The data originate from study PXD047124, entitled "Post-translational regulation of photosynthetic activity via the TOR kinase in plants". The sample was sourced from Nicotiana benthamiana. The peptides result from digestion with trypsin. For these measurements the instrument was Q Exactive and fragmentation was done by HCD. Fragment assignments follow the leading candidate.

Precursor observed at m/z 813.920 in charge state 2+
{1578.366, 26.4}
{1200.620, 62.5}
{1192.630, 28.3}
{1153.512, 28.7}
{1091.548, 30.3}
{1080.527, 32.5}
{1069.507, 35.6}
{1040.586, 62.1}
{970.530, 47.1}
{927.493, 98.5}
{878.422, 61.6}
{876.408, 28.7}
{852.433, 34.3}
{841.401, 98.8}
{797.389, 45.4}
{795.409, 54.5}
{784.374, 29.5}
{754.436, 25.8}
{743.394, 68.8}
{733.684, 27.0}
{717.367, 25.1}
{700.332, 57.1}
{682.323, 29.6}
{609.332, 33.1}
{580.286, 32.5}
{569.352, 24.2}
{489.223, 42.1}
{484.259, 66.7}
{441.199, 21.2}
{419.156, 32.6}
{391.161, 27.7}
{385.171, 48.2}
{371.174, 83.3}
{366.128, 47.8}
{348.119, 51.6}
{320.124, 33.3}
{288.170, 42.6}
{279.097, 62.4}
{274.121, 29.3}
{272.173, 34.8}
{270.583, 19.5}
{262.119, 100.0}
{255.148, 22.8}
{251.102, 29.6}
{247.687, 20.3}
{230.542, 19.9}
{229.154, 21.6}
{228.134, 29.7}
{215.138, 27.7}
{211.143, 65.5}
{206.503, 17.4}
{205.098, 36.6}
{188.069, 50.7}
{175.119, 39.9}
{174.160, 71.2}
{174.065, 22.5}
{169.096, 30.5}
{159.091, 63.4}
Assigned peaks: 175.12 -> y1; 682.32 -> b6-H2O; 700.33 -> b6; 717.37 -> y6; 795.41 -> b7-H2O; 797.39 -> y7-NH3; 1040.59 -> y9; 1200.62 -> y10
Leading candidate: DTPLC[Carbamidomethyl]LIPPPQGYR
Est. probability: 90%
Formula: C73H115N19O21S; Theoretical neutral mass: 1625.8236 Da; Matched intensity: 15%; Precursor neutral mass: 1625.825 Da; Order not shown by the fragments: D1-L4, I7-P8, P9-Y13